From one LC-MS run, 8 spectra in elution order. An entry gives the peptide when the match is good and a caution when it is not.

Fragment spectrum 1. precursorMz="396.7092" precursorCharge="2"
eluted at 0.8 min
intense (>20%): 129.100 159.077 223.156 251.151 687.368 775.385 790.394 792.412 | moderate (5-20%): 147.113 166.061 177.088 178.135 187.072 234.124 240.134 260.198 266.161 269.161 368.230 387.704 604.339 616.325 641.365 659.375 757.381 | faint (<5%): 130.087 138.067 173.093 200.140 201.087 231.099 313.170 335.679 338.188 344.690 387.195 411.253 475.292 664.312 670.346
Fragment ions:
mz,ion
177.088,y2
664.312,y6
616.325,b5
687.368,b6
159.077,y2-18
368.230,b3-18
670.346,b6-17
335.679,b6-17(2+)
659.375,a6
387.704,precursor-18(2+)
792.412,precursor
Top hit: KKETEAS (prob. 35%); alternatively something else (prob. 65%)

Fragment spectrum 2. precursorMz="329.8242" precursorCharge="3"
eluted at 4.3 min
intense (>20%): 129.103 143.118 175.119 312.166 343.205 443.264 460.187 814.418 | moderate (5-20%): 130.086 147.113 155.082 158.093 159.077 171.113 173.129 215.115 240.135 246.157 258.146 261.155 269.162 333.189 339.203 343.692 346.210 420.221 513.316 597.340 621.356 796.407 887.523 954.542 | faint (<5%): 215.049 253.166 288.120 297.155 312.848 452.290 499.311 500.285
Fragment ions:
mz,ion
147.113,y1
346.210,y3
443.264,y4
500.285,y5
597.340,y6
159.077,b2
288.120,b3
129.103,y1-18
130.086,y1-17
258.146,y2-17
Top hit: SAECPGPAQK (prob. 99%)
Explained intensity: 20%

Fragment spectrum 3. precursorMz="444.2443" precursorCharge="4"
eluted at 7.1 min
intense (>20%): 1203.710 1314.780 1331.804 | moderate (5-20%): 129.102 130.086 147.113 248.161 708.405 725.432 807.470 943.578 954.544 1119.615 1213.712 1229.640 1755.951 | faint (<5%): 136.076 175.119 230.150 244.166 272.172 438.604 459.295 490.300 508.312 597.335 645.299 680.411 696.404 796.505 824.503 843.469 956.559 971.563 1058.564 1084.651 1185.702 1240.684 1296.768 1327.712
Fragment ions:
mz,ion
175.119,y1
490.300,y4
645.299,b5
1058.564,b9
1240.684,y11-18
Top hit: MRDLEAKLTPETLTR (prob. 65%); alternatively something else (prob. 35%)
Probably co-isolated: KTRIPEVFLTK, 3+, precursor 444.61. Ions: y1 147.113, b2 230.150, y2 248.161, y4 508.312, b6 725.432, b7 824.503, b8 971.563, b9 1084.651, b10 1185.702, y10 1203.710

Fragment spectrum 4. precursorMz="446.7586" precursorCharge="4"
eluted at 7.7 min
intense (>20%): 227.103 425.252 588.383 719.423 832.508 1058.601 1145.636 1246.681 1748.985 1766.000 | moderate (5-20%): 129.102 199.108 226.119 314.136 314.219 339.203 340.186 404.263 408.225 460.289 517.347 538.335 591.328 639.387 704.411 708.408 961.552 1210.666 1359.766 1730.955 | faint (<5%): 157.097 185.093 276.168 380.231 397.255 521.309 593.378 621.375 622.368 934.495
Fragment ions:
mz,ion
404.263,y3
517.347,y4
588.383,y5
719.423,y6
832.508,y7
961.552,y8
1058.601,y9
1145.636,y10
1246.681,y11
1359.766,y12
425.252,b4
538.335,b5
639.387,b6
129.102,y1-18
408.225,b4-17
521.309,b5-17
621.375,b6-18
708.408,b7-18
934.495,b9-18
397.255,a4
157.097,SP-28 internal
185.093,SP internal
199.108,PE-28 internal
226.119,PQ internal
227.103,PE internal
314.136,SPE internal
339.203,PQL internal
340.186,PEL internal
Top hit: KAPQLTSPELMALTRK (prob. 99%)
Explained intensity: 81%

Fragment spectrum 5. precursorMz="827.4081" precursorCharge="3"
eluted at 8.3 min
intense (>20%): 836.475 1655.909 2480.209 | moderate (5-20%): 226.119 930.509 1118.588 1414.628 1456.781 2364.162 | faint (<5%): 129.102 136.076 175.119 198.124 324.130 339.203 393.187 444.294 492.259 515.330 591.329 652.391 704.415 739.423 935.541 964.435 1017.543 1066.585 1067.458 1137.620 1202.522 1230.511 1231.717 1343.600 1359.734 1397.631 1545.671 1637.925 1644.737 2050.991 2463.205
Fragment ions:
mz,ion
175.119,y1
444.294,y4
515.330,y5
652.391,y6
739.423,y7
836.475,y8
935.541,y9
1066.585,y10
1137.620,y11
2050.991,y18
964.435,b8
1067.458,b9
1230.511,b10
1343.600,b11
1414.628,b12
1545.671,b13
1644.737,b14
198.124,b2-18
1202.522,a10
2480.209,precursor
393.187,PSHA internal
492.259,PSHAV internal
591.329,PSHAVV internal
136.076,immonium Y
Top hit: KSVDNYQECYLAMVPSHAVVAR (prob. 99%)
Explained intensity: 60%

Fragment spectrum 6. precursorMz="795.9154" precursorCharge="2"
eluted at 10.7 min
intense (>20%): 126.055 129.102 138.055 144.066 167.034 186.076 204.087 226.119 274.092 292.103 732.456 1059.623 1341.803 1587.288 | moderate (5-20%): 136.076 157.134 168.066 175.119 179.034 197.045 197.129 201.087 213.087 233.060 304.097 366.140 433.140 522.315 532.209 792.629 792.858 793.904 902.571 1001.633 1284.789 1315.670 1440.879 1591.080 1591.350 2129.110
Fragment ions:
mz,ion
175.119,y1
1059.623,y9
233.060,b2
304.097,b3
433.140,b4
532.209,b5
Top hit: CEAEVPDVSFLLLR (prob. 90%)
Explained intensity: 18%

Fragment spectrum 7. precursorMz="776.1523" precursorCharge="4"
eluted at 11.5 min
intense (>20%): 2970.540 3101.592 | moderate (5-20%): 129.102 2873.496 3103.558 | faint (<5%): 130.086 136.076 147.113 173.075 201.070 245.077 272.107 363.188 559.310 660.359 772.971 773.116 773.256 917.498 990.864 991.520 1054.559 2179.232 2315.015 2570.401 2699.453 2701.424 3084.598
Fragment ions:
mz,ion
147.113,y1
363.188,y3
559.310,y5
660.359,y6
917.498,y8
1054.559,y9
2179.232,y19
2570.401,y22
2699.453,y23
2873.496,y25
2970.540,y26
990.864,y26(3+)
129.102,y1-18
130.086,y1-17
3101.592,precursor
272.107,PCA internal
136.076,immonium Y
Top hit: MPCAEDYLSLILNRLCVLHEKTPVSEK (prob. 90%)
Explained intensity: 88%

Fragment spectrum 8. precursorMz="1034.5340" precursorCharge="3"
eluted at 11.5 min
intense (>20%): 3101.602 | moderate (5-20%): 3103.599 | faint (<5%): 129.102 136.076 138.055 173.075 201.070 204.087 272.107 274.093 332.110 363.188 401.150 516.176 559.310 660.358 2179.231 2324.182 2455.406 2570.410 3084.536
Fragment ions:
mz,ion
363.188,y3
559.310,y5
660.358,y6
2179.231,y19
2570.410,y22
332.110,b3
129.102,y1-18
3101.602,precursor
136.076,immonium Y
Top hit: MPCAEDYLSLILNRLCVLHEKTPVSEK (prob. 90%)
Explained intensity: 83%

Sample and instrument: Proteolysis: trypsin. The instrument was Q Exactive.